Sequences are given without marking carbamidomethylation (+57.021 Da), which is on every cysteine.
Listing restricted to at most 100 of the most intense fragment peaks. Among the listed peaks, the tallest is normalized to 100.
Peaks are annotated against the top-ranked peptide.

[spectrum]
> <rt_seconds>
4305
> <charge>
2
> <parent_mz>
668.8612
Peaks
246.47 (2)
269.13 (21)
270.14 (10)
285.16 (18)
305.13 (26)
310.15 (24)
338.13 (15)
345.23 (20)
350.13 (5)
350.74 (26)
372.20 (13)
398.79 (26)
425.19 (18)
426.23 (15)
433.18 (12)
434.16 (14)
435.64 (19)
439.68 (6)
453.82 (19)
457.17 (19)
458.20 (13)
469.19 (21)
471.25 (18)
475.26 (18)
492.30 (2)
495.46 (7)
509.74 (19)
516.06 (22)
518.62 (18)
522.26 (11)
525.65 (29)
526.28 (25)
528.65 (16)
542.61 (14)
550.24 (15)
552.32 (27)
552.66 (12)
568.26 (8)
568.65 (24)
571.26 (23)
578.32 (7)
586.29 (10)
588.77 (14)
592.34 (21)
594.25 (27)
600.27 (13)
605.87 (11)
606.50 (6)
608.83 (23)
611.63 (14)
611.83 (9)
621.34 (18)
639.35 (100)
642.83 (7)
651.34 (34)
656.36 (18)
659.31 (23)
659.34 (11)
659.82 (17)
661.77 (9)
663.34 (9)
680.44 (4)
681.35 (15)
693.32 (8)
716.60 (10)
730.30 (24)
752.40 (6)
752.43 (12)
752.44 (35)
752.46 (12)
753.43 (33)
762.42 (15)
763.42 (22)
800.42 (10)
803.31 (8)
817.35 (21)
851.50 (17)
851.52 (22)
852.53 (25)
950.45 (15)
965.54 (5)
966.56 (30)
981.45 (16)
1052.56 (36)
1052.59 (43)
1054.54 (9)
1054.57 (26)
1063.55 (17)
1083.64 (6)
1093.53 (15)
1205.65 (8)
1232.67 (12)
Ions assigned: 285.16 is b3+, 345.23 is y3+, 475.26 is y4-NH3+, 639.35 is y5+, 681.35 is b7-NH3+, 752.44 is y6+, 851.52 is y7+, 965.54 is y8+, 1052.59 is y9+, 1205.65 is y11-NH3+
Sequence: NGLSNVLFFGLR [secure]
Mods: none
Molecular formula: C62H97N17O16
Calculated monoisotopic mass: 1335.7299 Da
Error: -16.5 ppm
Intensity explained: 18%
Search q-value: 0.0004
Order not shown by the fragments: N1-L3, G10-R12

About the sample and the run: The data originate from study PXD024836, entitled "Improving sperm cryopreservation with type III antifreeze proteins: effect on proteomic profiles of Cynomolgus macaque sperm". Experimental condition: organism: Macaca fascicularis; material: sperm. Proteins were digested with trypsin. What were the spectra measured on? timsTOF Pro.